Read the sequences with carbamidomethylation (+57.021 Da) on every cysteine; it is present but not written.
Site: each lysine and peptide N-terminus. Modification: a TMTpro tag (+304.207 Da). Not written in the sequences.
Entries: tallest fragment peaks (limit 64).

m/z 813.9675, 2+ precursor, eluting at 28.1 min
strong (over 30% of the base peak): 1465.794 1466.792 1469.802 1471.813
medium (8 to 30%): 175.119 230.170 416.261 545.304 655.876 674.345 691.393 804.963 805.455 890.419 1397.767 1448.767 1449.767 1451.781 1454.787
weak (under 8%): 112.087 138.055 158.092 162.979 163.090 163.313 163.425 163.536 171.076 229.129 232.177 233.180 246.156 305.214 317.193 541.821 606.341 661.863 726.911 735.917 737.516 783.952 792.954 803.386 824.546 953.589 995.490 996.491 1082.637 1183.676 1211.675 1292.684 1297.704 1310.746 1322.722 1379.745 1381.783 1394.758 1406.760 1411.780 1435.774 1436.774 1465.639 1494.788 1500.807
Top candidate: KSEEEVAAR
Assignment confidence: confident
Could also be: none
Elemental formula: C57[13C]14H121N15[15N]4O23
Cleavages seen: 8 of 8
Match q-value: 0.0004
Protein's organism: Homo sapiens
Residues the ladder does not order: none
Labelled peaks: 112.087 imm. R-NH3; 158.092 y(1)-NH3; 175.119 y(1); 229.129 y(2)-NH3; 246.156 y(2); 305.214 whole tag; 317.193 y(3); 416.261 y(4); 541.821 b(4)²⁺; 545.304 y(5); 606.341 b(5)²⁺; 655.876 b(6)²⁺; 674.345 y(6); 691.393 b(7)²⁺; 726.911 b(8)²⁺; 737.516 b(1); 803.386 y(7); 804.963 parent-H2O²⁺; 805.455 parent-NH3²⁺; 824.546 b(2); 890.419 y(8); 953.589 b(3); 1082.637 b(4); 1183.676 a(5); 1211.675 b(5); 1310.746 b(6); 1381.783 b(7)

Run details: The biological material was derived from Homo sapiens. Digestion was done with trypsin. Measured on Orbitrap Exploris 480 (HCD).